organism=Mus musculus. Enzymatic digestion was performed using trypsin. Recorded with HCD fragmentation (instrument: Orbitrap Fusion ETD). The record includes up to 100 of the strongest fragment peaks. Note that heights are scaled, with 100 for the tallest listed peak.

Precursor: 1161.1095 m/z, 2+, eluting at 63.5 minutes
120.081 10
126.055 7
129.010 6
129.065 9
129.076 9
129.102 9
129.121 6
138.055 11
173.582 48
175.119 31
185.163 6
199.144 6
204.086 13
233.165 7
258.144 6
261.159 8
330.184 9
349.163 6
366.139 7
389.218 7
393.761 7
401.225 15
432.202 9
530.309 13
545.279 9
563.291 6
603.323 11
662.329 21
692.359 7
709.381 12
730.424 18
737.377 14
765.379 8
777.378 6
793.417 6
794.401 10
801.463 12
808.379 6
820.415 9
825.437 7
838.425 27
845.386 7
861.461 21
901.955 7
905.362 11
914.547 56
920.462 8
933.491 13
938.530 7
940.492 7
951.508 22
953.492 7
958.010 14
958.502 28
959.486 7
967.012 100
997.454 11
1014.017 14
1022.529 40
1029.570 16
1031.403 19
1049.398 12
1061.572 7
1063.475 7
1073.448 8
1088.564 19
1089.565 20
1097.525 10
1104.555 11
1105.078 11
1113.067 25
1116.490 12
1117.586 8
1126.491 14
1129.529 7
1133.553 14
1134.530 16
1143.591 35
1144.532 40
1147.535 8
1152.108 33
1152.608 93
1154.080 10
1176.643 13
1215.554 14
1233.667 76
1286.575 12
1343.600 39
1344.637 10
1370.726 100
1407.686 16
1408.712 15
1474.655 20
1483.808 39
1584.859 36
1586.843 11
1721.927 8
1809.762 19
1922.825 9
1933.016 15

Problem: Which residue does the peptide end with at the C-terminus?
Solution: The residue is arginine (R).

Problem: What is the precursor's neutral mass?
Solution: Take the m/z, subtract 1.00728, multiply what remains by 2, and you get 2320.204 Da.

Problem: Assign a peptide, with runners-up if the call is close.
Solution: {"LFQPNHTIHGFDLASINIQR": "99%"}

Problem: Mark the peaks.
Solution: 967.01: y(17)^2+, 1370.73: y(12), 1152.61: precursor-NH3^2+, 1233.67: y(11), 914.55: y(8), 1022.53: y(18)-NH3^2+, 1483.81: y(13), 1584.86: y(14), 1152.11: precursor-H2O^2+, 175.12: y(1), 958.50: y(17)-NH3^2+, 838.43: b(7), 951.51: b(8), 861.46: y(15)^2+, 1089.57: b(9) iso1, 1088.56: b(9), 730.42: y(6), 1407.69: b(12), 1029.57: y(9), 1933.02: y(17), 958.01: y(17)-H2O^2+, 737.38: b(6), 1176.64: y(10), 933.49: b(8)-H2O, 530.31: y(4), 801.46: y(7), 709.38: a(6), 120.08: F immonium, 820.42: b(7)-H2O, 1721.93: y(15), 261.16: b(2), 953.49: b(17)^2+, 389.22: b(3), 233.17: a(2), 349.16: int. PNH

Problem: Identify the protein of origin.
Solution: Lactoperoxidase (Lpo, Q5SW46), residues 536 to 555.

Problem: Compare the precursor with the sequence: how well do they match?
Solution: Theoretical m/z 1161.1111; mass error -1.4 ppm.

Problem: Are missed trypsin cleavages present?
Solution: Zero missed sites.

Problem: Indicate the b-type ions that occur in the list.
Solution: b2, b3, b6, b7, b8, b9, b12 and b17.